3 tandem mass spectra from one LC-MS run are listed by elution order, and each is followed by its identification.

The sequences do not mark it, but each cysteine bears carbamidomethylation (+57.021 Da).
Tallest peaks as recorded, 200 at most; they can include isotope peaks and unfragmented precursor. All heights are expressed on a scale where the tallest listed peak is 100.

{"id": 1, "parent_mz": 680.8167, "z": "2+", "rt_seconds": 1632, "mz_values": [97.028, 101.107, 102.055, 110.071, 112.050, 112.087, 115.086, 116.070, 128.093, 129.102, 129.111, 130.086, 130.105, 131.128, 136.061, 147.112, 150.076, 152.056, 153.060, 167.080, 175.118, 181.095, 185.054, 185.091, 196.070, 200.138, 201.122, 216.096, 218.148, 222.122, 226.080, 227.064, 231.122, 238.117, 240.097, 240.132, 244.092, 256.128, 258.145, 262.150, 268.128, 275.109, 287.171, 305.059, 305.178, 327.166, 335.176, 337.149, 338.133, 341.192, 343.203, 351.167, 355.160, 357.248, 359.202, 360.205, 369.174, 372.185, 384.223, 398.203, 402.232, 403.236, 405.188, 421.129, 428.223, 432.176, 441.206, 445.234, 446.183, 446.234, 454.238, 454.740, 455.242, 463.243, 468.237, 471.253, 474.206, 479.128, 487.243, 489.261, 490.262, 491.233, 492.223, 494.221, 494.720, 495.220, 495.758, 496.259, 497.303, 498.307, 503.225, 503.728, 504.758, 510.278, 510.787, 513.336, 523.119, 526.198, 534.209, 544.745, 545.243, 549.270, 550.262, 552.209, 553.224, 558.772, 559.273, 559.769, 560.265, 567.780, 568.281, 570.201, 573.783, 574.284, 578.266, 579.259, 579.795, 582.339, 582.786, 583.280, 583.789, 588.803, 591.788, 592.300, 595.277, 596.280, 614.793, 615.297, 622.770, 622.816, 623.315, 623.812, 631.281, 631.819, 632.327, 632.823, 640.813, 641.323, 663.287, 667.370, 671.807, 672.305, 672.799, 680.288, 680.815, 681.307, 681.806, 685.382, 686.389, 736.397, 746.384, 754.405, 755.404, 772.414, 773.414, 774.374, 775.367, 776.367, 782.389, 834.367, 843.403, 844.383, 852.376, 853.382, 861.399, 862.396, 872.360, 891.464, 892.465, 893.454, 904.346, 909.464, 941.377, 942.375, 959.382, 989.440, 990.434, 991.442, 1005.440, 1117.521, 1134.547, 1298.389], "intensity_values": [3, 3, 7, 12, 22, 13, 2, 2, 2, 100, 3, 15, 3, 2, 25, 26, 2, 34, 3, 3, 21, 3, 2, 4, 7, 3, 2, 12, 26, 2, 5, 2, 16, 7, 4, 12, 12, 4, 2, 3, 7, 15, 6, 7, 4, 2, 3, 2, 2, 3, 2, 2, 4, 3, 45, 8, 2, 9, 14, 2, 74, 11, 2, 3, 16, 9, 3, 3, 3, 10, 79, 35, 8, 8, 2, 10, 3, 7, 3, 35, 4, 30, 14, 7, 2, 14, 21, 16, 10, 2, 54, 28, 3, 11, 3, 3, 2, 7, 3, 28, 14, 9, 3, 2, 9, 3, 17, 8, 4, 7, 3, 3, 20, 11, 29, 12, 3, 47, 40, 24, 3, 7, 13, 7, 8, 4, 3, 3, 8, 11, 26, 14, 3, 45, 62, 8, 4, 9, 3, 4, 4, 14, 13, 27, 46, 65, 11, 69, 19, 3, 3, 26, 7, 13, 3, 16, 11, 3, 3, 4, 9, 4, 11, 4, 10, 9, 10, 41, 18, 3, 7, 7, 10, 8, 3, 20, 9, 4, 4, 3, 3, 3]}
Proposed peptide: NEKHS[Phospho]PVSPSAK
Match probability: 99%
Bonds covered: 9 of 11
Assignments:
101.107 → Imm-K
102.055 → Imm-E
110.071 → Imm-H
129.102 → y1-H2O
130.086 → y1-NH3
130.105 → y1-H2O isotope
147.112 → y1
200.138 → y2-H2O
201.122 → y2-NH3
216.096 → a2
218.148 → y2
226.080 → b2-H2O
227.064 → b2-NH3
238.117 → PSA-H2O internal
244.092 → b2
256.128 → PSA internal
287.171 → y3-H2O
305.178 → y3
355.160 → b3-NH3
372.185 → b3
384.223 → y4-H2O
402.232 → y4
403.236 → y4 isotope
446.234 → y9-H3PO4++
471.253 → y5-H2O
489.261 → y5
490.262 → y5 isotope
491.233 → b4-H2O
492.223 → b4-NH3
495.220 → y9++
510.278 → y10-H3PO4++
550.262 → y10-H2O++
558.772 → b11-H3PO4++
559.273 → y10++
559.769 → y10++ isotope
578.266 → b5-H3PO4
614.793 → y11-H2O++
615.297 → y11-H2O++ isotope
631.819 → prec-H3PO4++
632.327 → prec-H3PO4++ isotope
632.823 → prec-H3PO4++ 2nd isotope
667.370 → y7-H2O
671.807 → prec-H2O++
672.305 → prec-NH3++
680.815 → prec++
685.382 → y7
686.389 → y7 isotope
754.405 → y8-H3PO4
755.404 → y8-H3PO4 isotope
774.374 → b7-H3PO4
834.367 → y8-H2O
852.376 → y8
853.382 → y8 isotope
872.360 → b7
891.464 → y9-H3PO4
892.465 → y9-H3PO4 isotope
941.377 → b8-H2O
942.375 → b8-H2O isotope
959.382 → b8
989.440 → y9
990.434 → y9 isotope
991.442 → y9 2nd isotope
1117.521 → y10

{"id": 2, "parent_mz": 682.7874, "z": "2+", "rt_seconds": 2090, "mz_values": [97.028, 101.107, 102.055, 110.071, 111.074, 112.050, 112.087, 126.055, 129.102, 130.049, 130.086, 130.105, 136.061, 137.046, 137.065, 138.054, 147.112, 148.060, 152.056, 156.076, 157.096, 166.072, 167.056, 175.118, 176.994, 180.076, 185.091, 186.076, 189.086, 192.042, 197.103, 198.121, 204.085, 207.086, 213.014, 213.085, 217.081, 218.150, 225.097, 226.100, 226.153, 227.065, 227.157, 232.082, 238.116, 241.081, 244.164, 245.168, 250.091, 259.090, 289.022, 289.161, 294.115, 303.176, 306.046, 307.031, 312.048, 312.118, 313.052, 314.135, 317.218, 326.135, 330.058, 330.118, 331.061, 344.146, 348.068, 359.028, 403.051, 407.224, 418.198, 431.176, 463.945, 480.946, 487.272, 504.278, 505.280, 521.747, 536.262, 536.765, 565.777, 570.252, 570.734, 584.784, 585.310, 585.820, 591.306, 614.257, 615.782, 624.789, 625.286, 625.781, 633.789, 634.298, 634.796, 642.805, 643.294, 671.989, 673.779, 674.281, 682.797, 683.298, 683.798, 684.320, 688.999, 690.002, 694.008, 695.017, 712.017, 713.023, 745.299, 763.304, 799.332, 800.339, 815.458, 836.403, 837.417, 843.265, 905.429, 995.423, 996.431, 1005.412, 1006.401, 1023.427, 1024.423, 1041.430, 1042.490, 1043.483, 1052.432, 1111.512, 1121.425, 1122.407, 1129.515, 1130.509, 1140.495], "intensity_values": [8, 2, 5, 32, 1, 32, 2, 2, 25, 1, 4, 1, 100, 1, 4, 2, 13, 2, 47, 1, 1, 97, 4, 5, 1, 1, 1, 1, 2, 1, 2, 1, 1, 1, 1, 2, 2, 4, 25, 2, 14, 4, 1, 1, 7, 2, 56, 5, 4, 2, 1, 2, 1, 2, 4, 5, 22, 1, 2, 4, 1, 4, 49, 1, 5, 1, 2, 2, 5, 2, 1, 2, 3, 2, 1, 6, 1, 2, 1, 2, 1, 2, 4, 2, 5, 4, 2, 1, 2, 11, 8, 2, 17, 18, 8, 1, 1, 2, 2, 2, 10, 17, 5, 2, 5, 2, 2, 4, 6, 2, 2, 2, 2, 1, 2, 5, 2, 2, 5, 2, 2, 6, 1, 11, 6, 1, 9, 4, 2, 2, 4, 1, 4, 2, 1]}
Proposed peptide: HSHS[Phospho]GSTSPYPK
Match probability: 98%
Bonds covered: 8 of 11
Assignments:
101.107 → Imm-K
110.071 → Imm-H
111.074 → Imm-H isotope
129.102 → y1-H2O
130.086 → y1-NH3
130.105 → y1-H2O isotope
147.112 → y1
197.103 → a2
207.086 → b2-H2O
225.097 → b2
226.100 → b2 isotope
226.153 → y2-H2O
227.157 → y2-H2O isotope
244.164 → y2
245.168 → y2 isotope
344.146 → b3-H2O
407.224 → y3
431.176 → b4-H3PO4
504.278 → y4
505.280 → y4 isotope
521.747 → y10-H3PO4++
570.734 → y10++
591.306 → y5
614.257 → y11++
633.789 → prec-H3PO4++
673.779 → prec-H2O++
674.281 → prec-NH3++
763.304 → b8-H3PO4
836.403 → y8
843.265 → b8-H2O
905.429 → y9-H3PO4
1023.427 → b10-H3PO4
1024.423 → b10-H3PO4 isotope
1042.490 → y10-H3PO4
1121.425 → b10
1129.515 → y11-H3PO4
1130.509 → y11-H3PO4 isotope

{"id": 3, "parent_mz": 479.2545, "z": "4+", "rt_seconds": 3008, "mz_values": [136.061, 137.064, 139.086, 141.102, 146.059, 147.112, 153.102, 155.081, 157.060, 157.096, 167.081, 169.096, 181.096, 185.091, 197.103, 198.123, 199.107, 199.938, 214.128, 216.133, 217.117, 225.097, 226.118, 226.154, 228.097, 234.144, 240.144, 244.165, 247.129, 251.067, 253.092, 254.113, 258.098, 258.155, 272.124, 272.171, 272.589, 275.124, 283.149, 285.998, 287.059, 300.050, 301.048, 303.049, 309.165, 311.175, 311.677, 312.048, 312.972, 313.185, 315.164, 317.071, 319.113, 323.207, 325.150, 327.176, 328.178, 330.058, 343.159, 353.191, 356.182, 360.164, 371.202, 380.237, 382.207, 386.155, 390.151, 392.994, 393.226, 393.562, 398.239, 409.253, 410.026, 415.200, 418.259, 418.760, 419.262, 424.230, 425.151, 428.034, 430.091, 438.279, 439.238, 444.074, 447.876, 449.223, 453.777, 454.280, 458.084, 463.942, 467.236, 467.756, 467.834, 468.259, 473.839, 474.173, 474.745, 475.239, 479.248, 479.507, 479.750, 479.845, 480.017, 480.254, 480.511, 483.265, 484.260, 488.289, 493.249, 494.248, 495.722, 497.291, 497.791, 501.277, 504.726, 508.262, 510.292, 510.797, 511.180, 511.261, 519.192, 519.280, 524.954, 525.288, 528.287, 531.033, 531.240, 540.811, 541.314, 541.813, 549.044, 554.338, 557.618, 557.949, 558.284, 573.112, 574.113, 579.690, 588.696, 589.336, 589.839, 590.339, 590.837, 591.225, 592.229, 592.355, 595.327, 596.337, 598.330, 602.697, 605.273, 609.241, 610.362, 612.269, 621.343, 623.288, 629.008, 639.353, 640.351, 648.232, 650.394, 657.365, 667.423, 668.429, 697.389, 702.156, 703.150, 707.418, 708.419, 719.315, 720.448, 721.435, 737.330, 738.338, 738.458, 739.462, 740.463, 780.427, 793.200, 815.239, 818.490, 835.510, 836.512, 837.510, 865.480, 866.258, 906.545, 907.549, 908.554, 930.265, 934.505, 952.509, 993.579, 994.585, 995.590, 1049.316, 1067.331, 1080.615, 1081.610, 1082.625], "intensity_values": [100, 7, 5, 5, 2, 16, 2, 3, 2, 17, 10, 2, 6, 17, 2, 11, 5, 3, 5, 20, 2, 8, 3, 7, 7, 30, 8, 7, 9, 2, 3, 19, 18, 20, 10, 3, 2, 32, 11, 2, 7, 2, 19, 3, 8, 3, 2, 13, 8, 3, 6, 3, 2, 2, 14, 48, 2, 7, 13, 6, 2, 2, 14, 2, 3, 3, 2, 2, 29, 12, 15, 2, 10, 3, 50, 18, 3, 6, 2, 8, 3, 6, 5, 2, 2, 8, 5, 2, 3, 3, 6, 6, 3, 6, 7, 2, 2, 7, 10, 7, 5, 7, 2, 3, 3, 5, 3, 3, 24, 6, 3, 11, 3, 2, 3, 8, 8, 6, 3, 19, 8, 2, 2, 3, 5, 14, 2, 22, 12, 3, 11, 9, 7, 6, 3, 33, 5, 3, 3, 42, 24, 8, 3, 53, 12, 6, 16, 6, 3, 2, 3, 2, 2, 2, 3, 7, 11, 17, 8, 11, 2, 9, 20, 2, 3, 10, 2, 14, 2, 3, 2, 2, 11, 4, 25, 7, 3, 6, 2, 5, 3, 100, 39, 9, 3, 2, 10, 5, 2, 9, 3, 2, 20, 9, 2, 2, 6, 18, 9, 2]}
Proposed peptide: RTS[Phospho]PSKPSSAPALRPGPK
Match probability: 95%
Bonds covered: 14 of 17
Assignments:
141.102 → AP-CO internal
147.112 → y1
155.081 → PG internal
157.096 → PS-CO internal
167.081 → PS-H2O internal
169.096 → AP internal
185.091 → PS internal
198.123 → SK-H2O internal
216.133 → SK internal
226.154 → y2-H2O
240.144 → b2-H2O
244.165 → y2
253.092 → b4-NH3++
254.113 → PSS-H2O internal
258.155 → b2
272.124 → PSS internal
313.185 → PSK internal
327.176 → b3-H3PO4
328.178 → b3-H3PO4 isotope
343.159 → PSSA internal
360.164 → b6-H2O++
393.226 → y12+++
393.562 → y12+++ isotope
398.239 → y4
418.259 → y8++
418.760 → y8++ isotope
419.262 → y8++ 2nd isotope
424.230 → b4-H3PO4
425.151 → b3
438.279 → PALR internal
453.777 → y9++
454.280 → y9++ isotope
474.745 → prec-H2O++++
488.289 → y10-H2O++
495.722 → b9-H2O++
497.291 → y10++
497.791 → y10++ isotope
504.726 → b9++
511.261 → b5-H3PO4
531.240 → b10-H2O++
540.811 → y11++
541.314 → y11++ isotope
541.813 → y11++ 2nd isotope
554.338 → y5
557.618 → b16+++
557.949 → b16+++ isotope
558.284 → b16+++ 2nd isotope
589.336 → y12++
589.839 → y12++ isotope
590.339 → y12++ 2nd isotope
590.837 → y12++ 3rd isotope
591.225 → b5-H2O
592.229 → b5-H2O isotope
592.355 → PALRPG internal
609.241 → b5
639.353 → b6-H3PO4
640.351 → b6-H3PO4 isotope
650.394 → y6-NH3
667.423 → y6
668.429 → y6 isotope
719.315 → b6-H2O
721.435 → y7-NH3
737.330 → b6
738.338 → b6 isotope
738.458 → y7
739.462 → y7 isotope
740.463 → y7 2nd isotope
818.490 → y8-NH3
835.510 → y8
836.512 → y8 isotope
837.510 → y8 2nd isotope
906.545 → y9
907.549 → y9 isotope
908.554 → y9 2nd isotope
993.579 → y10
994.585 → y10 isotope
995.590 → y10 2nd isotope
1080.615 → y11
1081.610 → y11 isotope

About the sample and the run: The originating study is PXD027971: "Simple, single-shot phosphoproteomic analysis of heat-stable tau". The study covers Macaca mulatta and Rattus norvegicus. Cleavage enzyme: trypsin. The mass spectrometer was Q Exactive.